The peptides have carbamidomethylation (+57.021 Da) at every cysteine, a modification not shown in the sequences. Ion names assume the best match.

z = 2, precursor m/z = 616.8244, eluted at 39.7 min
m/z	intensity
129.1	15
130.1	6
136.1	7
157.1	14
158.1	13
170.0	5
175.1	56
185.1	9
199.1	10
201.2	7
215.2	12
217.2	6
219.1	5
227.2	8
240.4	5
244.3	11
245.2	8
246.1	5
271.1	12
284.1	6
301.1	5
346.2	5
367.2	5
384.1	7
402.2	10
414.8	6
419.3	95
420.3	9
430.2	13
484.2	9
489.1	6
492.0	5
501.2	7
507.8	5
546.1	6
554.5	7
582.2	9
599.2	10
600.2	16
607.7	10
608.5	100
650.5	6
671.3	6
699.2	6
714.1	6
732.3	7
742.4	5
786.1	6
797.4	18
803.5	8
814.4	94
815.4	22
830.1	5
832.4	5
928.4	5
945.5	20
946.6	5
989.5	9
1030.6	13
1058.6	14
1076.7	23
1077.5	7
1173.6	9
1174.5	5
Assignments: {"y1 +R": 175.1, "y3 +ML": 419.3, "y6 +VVD": 732.3, "y7 +A": 803.5, "y9 +GE": 989.5, "y10 +S": 1076.7, "b2 +RS": 244.3, "b3 +G": 301.1, "b4 +E": 430.2, "b5 +A": 501.2, "b6 +V": 600.2, "b8 +VD": 814.4, "b9 +M": 945.5, "b10 +L": 1058.6, "y1-H2O": 157.1, "b2-NH3": 227.2, "b3-NH3": 284.1, "b5-NH3": 484.2, "b6-H2O": 582.2, "b8-NH3": 797.4, "b9-NH3": 928.4, "a1": 129.1, "a10": 1030.6, "precursor-H2O²⁺": 607.7, "y3 iso1": 420.3, "b8 iso1": 815.4, "b9 iso1": 946.6, "y10 iso1": 1077.5}
First choice: RSGEAVVDMLR (0.99)
PTMs: none; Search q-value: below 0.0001; Protein match: Dihydroxy-acid dehydratase (ilvD, I7FCR6)

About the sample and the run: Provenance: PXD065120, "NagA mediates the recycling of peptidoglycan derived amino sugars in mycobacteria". Taxon: Mycolicibacterium smegmatis. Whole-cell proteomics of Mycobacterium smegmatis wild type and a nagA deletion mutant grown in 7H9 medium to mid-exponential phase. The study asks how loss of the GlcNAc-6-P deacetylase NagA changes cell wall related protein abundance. Sample conditions: material: whole cells; medium: Middlebrook 7H9; time: mid-exponential phase (OD600 0.8); genotype: nagA deletion mutant. Digestion: trypsin. Data were collected on Orbitrap Fusion. MS2 resolution: low (0.5 m/z tolerance).